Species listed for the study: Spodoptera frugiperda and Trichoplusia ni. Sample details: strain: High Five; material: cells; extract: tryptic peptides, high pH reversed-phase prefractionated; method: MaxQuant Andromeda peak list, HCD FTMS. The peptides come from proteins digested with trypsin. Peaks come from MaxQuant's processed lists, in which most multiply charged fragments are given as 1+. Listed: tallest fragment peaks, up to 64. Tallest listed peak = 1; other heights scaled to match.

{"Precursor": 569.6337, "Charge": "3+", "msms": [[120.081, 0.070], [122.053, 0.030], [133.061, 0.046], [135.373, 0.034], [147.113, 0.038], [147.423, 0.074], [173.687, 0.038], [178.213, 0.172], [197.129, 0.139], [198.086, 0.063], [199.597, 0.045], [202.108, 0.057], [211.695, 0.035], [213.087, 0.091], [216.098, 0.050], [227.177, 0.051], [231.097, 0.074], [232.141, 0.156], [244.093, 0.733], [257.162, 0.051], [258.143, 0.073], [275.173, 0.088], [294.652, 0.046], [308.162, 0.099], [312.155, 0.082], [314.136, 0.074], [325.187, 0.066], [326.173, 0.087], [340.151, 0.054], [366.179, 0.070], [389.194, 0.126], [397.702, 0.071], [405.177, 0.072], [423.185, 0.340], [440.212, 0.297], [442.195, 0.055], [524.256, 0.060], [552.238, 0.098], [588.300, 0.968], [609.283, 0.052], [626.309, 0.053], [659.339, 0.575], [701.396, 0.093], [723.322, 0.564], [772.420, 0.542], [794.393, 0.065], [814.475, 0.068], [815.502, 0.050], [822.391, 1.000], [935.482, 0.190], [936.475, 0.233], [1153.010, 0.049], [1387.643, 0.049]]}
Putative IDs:
#1 DLHWGNVLIAPTDQK (prob. 99%)
Modified residues: none
Molecular formula: C77H119N21O23
Order not shown by the fragments: D1-H3, W4-G5, P11-D13
Assignments:
822.391: b7
588.300: y5
244.093: int DQ
659.339: y6
723.322: b6
772.420: y7
935.482: b8
275.173: y2
314.136: int PTD
258.143: y2-NH3
366.179: b3
794.393: a7
442.195: int PTDQ
609.283: b5
257.162: y2-H2O
227.177: int LI
216.098: int DQ-CO
294.652: y5 2+
147.113: y1